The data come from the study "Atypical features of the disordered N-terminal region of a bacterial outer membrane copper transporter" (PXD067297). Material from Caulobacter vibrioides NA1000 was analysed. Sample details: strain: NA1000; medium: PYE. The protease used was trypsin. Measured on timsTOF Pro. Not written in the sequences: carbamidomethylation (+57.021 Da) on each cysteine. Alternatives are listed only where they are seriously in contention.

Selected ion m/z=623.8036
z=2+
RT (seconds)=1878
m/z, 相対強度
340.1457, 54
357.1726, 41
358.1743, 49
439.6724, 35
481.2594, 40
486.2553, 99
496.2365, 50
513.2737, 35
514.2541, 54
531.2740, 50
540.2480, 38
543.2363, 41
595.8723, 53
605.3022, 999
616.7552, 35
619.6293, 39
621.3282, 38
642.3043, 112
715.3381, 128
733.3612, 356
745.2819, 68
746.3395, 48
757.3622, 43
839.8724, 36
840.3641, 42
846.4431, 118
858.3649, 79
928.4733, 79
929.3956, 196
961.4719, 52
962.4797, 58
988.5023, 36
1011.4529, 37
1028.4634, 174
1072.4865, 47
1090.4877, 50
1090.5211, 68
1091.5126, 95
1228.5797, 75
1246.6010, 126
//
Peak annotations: 605.3022 y5; 733.3612 y6; 715.3381 y6-H2O; 1246.6010 parent; 846.4431 y7; 642.3043 b6; 486.2553 a5; 1090.5211 y9; 962.4797 y8 M+1; 514.2541 b5; 961.4719 y8; 496.2365 b5-H2O; 358.1743 y6-H2O++; 1072.4865 b10
Ranking: {"GVEDLQPFDAR": "very high"}
Calculated mass: 1245.5990 Da | Precursor mass error: -5.1 ppm | Explained intensity: 60% | Bond coverage: 6 of 10 | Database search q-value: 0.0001 | From protein: Signal recognition particle receptor FtsY (ftsY, A0A0H3CEE0) | Position in protein: 292-302 | Peptide ends: one end was not made by the enzyme | Order not fixed by the main ion series: G1-V2, P7-A10